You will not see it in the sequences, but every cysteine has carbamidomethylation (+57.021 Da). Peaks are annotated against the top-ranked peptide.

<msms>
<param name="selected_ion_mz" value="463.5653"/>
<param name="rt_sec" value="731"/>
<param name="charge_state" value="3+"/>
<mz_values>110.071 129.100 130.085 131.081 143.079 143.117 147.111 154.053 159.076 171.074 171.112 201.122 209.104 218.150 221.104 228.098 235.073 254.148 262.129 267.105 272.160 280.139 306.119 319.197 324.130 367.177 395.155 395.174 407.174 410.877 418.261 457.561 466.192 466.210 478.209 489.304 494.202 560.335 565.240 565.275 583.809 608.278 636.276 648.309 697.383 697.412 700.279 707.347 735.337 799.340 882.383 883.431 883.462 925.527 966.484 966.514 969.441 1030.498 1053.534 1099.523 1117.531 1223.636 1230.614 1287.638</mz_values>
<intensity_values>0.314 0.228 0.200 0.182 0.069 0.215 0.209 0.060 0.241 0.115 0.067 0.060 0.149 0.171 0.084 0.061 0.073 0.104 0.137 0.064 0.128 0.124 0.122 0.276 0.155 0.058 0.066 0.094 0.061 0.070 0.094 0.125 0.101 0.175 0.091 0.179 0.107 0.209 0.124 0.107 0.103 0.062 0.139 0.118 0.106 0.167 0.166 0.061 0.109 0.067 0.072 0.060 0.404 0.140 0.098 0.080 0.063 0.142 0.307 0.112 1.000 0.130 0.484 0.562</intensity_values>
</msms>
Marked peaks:
- 147.111: y1 +K
- 218.150: y2 +A
- 319.197: y3 +T
- 418.261: y4 +V
- 489.304: y5 +A
- 560.335: y6 +A
- 883.462: y9 +GEH
- 1030.498: y10 +M[+15.9949]
- 1117.531: y11 +S
- 1230.614: y12 +L
- 410.877: y12 3+
- 1287.638: y13 +G
- 159.076: b2 +TG
- 272.160: b3 +L
- 129.100: y1-H2O
- 130.085: y1-NH3
- 201.122: y2-NH3
- 1053.534: y11-CH4SO
- 1099.523: y11-H2O
- 1223.636: y13-CH4SO
- 254.148: b3-H2O
- 882.383: b9-H2O
- 131.081: a2
- 457.561: precursor-H2O 3+
- 143.117: int GL-CO
- 171.112: int GL
- 209.104: int HA
- 235.073: int SM[+15.9949]
- 280.139: int HAA
- 306.119: int GEH-H2O
- 324.130: int GEH
- 110.071: Imm-H
ID: TGLSM[+15.9949]GEHAAVTAK
Confidence: 99%
PTMs: oxidation on M5; Formula: C57H97N17O21S; Error: -1.8 ppm; Intensity explained: 69%; Bonds covered: 11 of 13; Precursor neutral mass: 1387.674 Da; Order not fixed by the main ion series: G6-H8

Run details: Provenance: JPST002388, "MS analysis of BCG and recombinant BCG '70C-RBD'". Conditions of this sample: organism: Mycobacterium bovis BCG; medium: Sauton medium; extract: SDS-PAGE gel band, in-gel trypsin digest. enzyme=trypsin. The instrument in this experiment was TripleTOF 5600.